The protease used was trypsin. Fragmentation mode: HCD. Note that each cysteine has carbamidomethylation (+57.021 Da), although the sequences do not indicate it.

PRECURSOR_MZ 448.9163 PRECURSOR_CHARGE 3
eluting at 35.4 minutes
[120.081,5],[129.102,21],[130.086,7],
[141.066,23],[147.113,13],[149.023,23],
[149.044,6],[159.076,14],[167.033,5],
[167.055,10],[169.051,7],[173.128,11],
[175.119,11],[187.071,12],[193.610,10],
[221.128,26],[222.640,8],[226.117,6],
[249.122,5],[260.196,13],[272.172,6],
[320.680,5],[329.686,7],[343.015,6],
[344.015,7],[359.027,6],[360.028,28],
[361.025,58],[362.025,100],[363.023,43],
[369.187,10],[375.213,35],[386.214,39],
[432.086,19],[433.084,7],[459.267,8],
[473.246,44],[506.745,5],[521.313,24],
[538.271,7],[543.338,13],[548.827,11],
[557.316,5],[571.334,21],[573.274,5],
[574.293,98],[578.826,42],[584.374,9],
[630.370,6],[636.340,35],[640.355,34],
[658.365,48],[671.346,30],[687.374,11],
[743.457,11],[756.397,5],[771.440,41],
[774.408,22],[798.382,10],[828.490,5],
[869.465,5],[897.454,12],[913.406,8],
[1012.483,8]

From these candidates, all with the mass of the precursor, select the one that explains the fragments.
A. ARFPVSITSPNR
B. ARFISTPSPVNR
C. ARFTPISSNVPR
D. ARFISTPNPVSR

Answer: A
Matches among the b and y ions: 11 for A, 2 for B, 3 for C and 2 for D.

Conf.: 99%
Ion assignments:
574.293,y5+
658.365,b6+
473.246,y4+
386.214,y3+
375.213,b3+
640.355,b6-H2O+
774.408,y7+
571.334,b5+
543.338,a5+
687.374,y6+
175.119,y1+
369.187,y3-NH3+
193.610,y3++
329.686,b6++
630.370,a6+
120.081,Imm-F
756.397,y7-H2O+
320.680,b6-H2O++